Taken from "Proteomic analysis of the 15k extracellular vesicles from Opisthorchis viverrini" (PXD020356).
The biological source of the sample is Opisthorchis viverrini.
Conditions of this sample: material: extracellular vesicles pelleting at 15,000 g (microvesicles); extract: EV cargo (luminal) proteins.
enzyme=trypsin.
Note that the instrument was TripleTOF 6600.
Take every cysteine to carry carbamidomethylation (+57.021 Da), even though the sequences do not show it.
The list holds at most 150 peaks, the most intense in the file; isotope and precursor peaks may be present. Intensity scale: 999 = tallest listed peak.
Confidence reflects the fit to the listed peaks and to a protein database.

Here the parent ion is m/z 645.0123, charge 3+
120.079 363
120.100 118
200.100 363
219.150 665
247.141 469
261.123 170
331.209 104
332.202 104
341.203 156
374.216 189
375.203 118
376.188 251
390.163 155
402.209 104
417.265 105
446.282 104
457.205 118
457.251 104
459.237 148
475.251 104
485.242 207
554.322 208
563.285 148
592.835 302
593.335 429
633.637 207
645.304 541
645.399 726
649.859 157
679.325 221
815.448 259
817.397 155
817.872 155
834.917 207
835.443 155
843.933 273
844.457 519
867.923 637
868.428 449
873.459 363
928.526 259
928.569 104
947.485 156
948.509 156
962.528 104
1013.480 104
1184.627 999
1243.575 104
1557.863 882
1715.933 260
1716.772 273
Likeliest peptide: FVEPYLPTLFSNALHGK
Confidence: fairly high
Alternatives: none in contention
Formula: C93H137N21O24
Explained intensity: 42%
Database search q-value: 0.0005
Organism: Opisthorchis viverrini
Observed mass: 1932.015 Da
Residues whose order the peaks leave open: F1-V2, P4-L6, P7-T8, F10-K17
Peaks accounted for:
y8 873.459
y11 1184.627
y11 2+ 592.835
y14 1557.863
y15 2+ 843.933
b2 247.141
b3 376.188
b8 947.485
y15-NH3 2+ 835.443
a2 219.150
int(PY) 261.123
int(EPY) 390.163
int(YLPT) 475.251
F immonium 120.079
y11 2+ 13C 593.335